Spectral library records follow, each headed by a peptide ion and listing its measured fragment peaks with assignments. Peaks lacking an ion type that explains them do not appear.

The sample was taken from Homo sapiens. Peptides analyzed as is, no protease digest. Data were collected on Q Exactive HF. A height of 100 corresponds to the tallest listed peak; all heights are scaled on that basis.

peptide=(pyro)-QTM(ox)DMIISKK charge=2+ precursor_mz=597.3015
475.15  100% = b4
129.10  73% = y1-H2O
362.24  55% = y3
86.10  53% = immonium L/I
84.08  45% = immonium K-NH3
147.11  38% = y1
475.32  36% = y4
216.13  31% = internal SK
342.11  28% = b3-H2O
606.19  27% = b5
588.41  26% = y5
565.30  22% = precursor-CH4SO^2
275.21  22% = y2
719.45  18% = y6
201.12  17% = internal IS
834.47  16% = y7
130.09  14% = y1-NH3
173.13  12% = internal IS-CO
411.15  10% = b4-CH4SO
589.41  9% = y5+i
84.04  9% = a1
360.12  8% = b3
542.19  8% = b5-CH4SO
263.07  8% = internal M(ox)D
257.20  6% = y2-H2O
Match probability: 99%